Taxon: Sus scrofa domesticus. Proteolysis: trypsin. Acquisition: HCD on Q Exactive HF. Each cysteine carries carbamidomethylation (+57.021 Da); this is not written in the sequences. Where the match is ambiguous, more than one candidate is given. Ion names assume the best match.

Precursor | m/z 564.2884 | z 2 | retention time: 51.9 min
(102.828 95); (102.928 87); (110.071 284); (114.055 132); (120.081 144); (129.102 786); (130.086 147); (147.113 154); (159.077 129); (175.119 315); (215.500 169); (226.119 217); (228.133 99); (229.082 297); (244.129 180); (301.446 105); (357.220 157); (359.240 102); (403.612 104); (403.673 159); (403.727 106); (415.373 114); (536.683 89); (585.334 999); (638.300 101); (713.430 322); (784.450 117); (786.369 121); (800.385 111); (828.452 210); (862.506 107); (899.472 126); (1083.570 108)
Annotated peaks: 175.119 = y1, 359.240 = y3, 585.334 = y5, 713.430 = y6, 357.220 = y6 2+, 828.452 = y7, 114.055 = b1, 229.082 = b2
Ranking: {"(ac)-ADADKPEALR": "99%"}
Matched intensity: 39%; Bond coverage: 7 of 9; Protein: Myelin expression factor 2 (MYEF2, A0A4X1SH79); Protein positions: 2-11; Species: Sus scrofa; Precursor neutral mass: 1126.562 Da